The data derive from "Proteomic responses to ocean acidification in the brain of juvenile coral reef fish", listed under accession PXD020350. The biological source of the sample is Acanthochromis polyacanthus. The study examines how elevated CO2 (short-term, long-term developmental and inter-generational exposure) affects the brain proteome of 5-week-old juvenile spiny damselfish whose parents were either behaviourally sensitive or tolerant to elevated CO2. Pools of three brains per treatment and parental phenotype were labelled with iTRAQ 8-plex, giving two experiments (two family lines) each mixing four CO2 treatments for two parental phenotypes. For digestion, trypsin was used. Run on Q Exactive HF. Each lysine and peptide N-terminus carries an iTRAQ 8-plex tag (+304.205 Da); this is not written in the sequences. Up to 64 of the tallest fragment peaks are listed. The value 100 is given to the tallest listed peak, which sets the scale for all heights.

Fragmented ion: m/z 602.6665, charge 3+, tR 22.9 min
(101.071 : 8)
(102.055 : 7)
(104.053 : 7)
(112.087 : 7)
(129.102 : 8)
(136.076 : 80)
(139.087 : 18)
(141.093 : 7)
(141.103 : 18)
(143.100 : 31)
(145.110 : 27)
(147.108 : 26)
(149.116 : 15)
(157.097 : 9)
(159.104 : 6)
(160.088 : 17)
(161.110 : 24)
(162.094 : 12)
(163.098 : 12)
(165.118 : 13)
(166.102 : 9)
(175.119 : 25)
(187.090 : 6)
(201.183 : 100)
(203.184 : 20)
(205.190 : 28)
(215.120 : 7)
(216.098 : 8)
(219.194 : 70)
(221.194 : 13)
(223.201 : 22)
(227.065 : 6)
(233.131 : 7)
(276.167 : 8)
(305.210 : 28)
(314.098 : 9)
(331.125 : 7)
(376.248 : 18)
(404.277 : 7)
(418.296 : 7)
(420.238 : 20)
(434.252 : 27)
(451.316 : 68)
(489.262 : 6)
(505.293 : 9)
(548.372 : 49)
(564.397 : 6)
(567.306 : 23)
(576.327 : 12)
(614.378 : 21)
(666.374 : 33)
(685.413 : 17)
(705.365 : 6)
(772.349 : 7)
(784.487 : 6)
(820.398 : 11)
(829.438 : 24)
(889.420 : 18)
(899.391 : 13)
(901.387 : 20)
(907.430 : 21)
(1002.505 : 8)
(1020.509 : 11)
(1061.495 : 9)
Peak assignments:
451.316 y(1)
548.372 y(2)
420.238 b(1)
567.306 b(2)
666.374 b(3)
829.438 b(4)
331.125 SQD internal
101.071 imm. Q
136.076 imm. Y
305.210 whole tag
Candidate: DFVYVSQDPK
Confidence in the match: confident
Mods: only the fixed ones; Elemental formula: C69[13C]14H128N18[15N]2O24; Calculated mass: 1804.9821 Da; Precursor error: -2.4 ppm; Explained intensity: 28%; Measured neutral mass: 1804.978 Da; Stretches of unproven order: V5-D8